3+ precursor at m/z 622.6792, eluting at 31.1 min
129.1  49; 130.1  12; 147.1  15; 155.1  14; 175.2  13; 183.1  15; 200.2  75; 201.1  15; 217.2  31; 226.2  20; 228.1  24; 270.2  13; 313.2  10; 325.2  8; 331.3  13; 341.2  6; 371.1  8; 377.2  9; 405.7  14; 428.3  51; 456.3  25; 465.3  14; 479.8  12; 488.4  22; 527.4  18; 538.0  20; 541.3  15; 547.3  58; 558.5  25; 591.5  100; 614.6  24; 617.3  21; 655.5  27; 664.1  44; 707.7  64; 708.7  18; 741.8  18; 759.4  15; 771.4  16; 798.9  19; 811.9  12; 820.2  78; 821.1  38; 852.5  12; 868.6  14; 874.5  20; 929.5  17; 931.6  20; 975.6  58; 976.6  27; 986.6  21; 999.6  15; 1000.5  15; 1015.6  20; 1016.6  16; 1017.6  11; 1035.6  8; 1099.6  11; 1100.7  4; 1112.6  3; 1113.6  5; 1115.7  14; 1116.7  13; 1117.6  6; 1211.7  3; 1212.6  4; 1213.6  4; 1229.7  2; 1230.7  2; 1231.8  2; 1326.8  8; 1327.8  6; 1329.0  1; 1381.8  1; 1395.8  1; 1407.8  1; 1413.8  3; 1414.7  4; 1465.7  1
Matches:
  NLPKSPNPSFEKVPVGR (very high)
Modifications: none | Calculated mass: 1865.0159 Da | Error: -0.1 ppm | Cleavages seen: 12 of 16 | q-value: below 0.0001 | Measured neutral mass: 1865.016 Da | Order not shown by the fragments: N1-L2, P8-S9, F10-E11, V15-G16
Peaks accounted for:
mz,ion
175.2,y1
331.3,y3
428.3,y4
527.4,y5
655.5,y6
931.6,y8
1115.7,y10
558.5,y10++
1229.7,y11
1326.8,y12
664.1,y12++
1413.8,y13
707.7,y13++
771.4,y14++
820.2,y15++
547.3,y15+++
228.1,b2
325.2,b3
1211.7,b11
313.2,y3-H2O
1212.6,y11-NH3
759.4,b14-H2O++
200.2,a2
1230.7,y11 M+1
1327.8,y12 M+1

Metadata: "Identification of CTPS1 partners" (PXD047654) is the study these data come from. The analysed material came from Homo sapiens. Digestion of the proteins employed trypsin. Instrument = Orbitrap Fusion; fragmentation = HCD. Fragment tolerance: 0.5 m/z.